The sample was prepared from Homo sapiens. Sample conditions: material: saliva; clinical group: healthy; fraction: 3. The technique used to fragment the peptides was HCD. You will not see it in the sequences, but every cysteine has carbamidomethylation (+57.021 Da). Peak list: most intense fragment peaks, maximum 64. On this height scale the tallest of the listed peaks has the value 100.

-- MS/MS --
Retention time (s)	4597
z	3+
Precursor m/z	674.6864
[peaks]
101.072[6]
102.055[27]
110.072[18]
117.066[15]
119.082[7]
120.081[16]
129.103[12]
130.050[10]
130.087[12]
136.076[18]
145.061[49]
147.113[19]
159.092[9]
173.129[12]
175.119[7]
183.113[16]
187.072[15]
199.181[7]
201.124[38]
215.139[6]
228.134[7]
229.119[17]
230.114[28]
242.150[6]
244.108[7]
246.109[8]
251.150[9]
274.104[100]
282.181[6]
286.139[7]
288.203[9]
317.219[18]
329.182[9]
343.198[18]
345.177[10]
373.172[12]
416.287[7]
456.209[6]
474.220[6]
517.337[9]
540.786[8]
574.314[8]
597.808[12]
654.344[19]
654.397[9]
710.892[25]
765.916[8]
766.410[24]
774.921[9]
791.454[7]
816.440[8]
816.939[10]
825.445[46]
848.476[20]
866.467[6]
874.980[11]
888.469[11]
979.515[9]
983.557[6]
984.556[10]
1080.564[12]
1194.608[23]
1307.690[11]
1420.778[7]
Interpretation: SGEVTQLLNTMGHHTVGLK
Conf.: 99%
Modified residues: none
Chemical formula: C86H144N26O28S
Monoisotopic mass: 2021.0364 Da
Share of listed intensity explained: 84%
Source protein: Neuroblast differentiation-associated protein AHNAK (AHNAK, Q09666)
Organism: Homo sapiens
Neutral mass: 2021.037 Da
Peak annotations: y1 = 147.113, y3 = 317.219, y4 = 416.287, y5 = 517.337, y6 = 654.397, y7 = 791.454, y8 = 848.476, y9 = 979.515, y10 = 1080.564, y10²⁺ = 540.786, y11 = 1194.608, y11²⁺ = 597.808, y12 = 1307.690, y12²⁺ = 654.344, y13 = 1420.778, y13²⁺ = 710.892, y14²⁺ = 774.921, y15²⁺ = 825.445, y16²⁺ = 874.980, b2 = 145.061, b3 = 274.104, b4 = 373.172, b5 = 474.220, y1-H2O = 129.103, y1-NH3 = 130.087, y14-H2O²⁺ = 765.916, y14-NH3²⁺ = 766.410, y15-H2O²⁺ = 816.440, y15-NH3²⁺ = 816.939, y16-NH3²⁺ = 866.467, b5-H2O = 456.209, a2 = 117.066, a3 = 246.109, a4 = 345.177, int VT-CO = 173.129, int VT-H2O = 183.113, int GE = 187.072, int VT = 201.124, int LN = 228.134, int EV = 229.119, int TQ = 230.114, int QL = 242.150, int GEV = 286.139, int VTQ = 329.182, int TQL = 343.198, immonium Q = 101.072, immonium E = 102.055, immonium H = 110.072